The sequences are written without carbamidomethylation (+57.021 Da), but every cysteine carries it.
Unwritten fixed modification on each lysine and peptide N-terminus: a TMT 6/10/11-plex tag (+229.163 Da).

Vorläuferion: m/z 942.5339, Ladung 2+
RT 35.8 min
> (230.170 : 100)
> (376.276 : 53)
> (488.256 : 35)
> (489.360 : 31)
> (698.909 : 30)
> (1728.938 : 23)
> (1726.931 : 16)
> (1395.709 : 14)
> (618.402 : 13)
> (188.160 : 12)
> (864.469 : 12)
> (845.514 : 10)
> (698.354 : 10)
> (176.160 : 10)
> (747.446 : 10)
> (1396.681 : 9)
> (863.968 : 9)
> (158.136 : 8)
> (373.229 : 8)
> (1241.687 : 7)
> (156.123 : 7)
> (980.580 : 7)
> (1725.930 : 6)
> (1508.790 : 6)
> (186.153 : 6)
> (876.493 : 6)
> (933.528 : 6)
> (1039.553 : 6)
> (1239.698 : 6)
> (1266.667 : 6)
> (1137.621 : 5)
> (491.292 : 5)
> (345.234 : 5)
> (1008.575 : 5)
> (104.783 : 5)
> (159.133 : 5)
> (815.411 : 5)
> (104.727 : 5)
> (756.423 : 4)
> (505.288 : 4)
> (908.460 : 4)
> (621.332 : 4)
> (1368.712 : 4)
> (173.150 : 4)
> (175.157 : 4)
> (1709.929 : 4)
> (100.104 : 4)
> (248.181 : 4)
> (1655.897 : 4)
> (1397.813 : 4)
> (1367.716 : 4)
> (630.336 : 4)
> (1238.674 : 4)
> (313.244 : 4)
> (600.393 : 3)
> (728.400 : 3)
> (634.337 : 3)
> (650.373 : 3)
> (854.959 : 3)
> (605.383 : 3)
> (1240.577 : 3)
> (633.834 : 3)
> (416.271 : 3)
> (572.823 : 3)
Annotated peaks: 230.170 [cleaved tag] | 376.276 [y(1)] | 488.256 [b(2)] | 489.360 [y(2)] | 698.909 [y(7)^2+] | 1395.709 [b(7)] | 618.402 [y(3)] | 845.514 [b(3)] | 698.354 [b(7)^2+] | 747.446 [y(4)] | 373.229 [b(1)] | 980.580 [a(4)] | 1508.790 [b(8)] | 876.493 [y(5)] | 933.528 [prec-18^2+] | 1039.553 [y(6)] | 1266.667 [b(6)] | 1137.621 [b(5)] | 345.234 [a(1)] | 1008.575 [b(4)] | 756.423 [y(8)^2+] | 1368.712 [a(7) M+1] | 1367.716 [a(7)] | 1238.674 [a(6)] | 600.393 [y(3)-18] | 634.337 [b(6)^2+ M+1] | 650.373 [KYE internal] | 633.834 [b(6)^2+]
Top hit: E(+14.02)DKYEEEIK
Probability correct: 90%
Other contenders: none in contention
Chemical formula: C76[13C]12H141N14[15N]3O27
Calculated mass: 1883.0496 Da
Error: +1.9 ppm
Intensity explained: 64%
Bond coverage: 8 of 8
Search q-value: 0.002
Observed mass: 1883.053 Da
Residues whose order the peaks leave open: none

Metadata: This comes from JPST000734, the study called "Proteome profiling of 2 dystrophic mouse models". Species sampled: Mus musculus. Sample details: strain: C57BL/6 background; material: tibialis anterior muscle; health: mixed: healthy and Duchenne muscular dystrophy models; time: 16 weeks of age; multiplexed genotypes: wild type, mdx, mdx52 (3 mice each); fraction: IEF fraction 48. The sample was digested using trypsin. Note that the data were acquired on Q Exactive with HCD fragmentation.